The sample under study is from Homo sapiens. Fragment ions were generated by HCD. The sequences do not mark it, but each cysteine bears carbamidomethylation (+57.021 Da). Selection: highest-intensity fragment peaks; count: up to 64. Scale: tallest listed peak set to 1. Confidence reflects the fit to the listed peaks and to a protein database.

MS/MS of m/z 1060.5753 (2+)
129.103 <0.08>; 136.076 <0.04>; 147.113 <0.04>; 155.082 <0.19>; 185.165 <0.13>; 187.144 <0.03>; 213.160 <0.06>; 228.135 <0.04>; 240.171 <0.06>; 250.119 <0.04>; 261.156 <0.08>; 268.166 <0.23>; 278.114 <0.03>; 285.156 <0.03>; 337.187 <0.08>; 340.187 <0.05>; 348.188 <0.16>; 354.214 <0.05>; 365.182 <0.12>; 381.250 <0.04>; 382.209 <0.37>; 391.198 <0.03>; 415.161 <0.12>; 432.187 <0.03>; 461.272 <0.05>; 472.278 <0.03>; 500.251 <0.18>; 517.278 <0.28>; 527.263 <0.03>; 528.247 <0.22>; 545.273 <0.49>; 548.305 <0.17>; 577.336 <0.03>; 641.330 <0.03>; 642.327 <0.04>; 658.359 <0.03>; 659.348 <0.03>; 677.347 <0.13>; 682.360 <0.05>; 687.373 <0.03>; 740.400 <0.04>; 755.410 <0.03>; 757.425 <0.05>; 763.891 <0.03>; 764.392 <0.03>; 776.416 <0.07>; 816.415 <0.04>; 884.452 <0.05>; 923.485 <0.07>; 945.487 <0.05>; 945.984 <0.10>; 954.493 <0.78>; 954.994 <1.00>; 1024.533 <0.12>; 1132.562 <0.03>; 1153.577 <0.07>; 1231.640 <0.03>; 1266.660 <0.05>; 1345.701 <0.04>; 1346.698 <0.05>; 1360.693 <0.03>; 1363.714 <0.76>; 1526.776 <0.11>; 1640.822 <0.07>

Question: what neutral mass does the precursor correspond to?
The expression (m/z − 1.00728) × 2 evaluates to 2119.136 Da.

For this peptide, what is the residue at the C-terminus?
K, lysine.

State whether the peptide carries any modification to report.
None.

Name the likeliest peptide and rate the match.
* LVPGLNYPLETFVESLSNK 99%

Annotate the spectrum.
- 954.994: y17++ M+1
- 954.493: y17++
- 1363.714: y12
- 545.273: internal PGLNY
- 382.209: internal PGLN
- 268.166: internal PGL
- 155.082: internal PG
- 548.305: y5
- 348.188: y3
- 677.347: y6
- 185.165: a2
- 1024.533: y9
- 1526.776: y13
- 945.984: y17-NH3++
- 261.156: y2
- 129.103: y1-H2O
- 1640.822: y14
- 776.416: y7
- 1153.577: y10
- 923.485: y8
- 213.160: b2
- 1346.698: y12-NH3
- 461.272: y4
- 1266.660: y11
- 682.360: y12++
- 757.425: b7
- 945.487: y17-H2O++
- 340.187: internal PLE
- 136.076: immonium Y
- 147.113: y1
- 642.327: internal PGLNYP
- 1345.701: y12-H2O
- 250.119: internal NY-CO
- 228.135: internal LN
- 740.400: b7-NH3
- 391.198: internal LNY
- 285.156: internal GLN
- 278.114: internal NY
- 577.336: b6-NH3
- 764.392: y13++ M+1
- 687.373: internal PLETFV
- 763.891: y13++

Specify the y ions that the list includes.
y1, y2, y3, y4, y5, y6, y7, y8, y9, y10, y11, y12, y13, y14 and y17.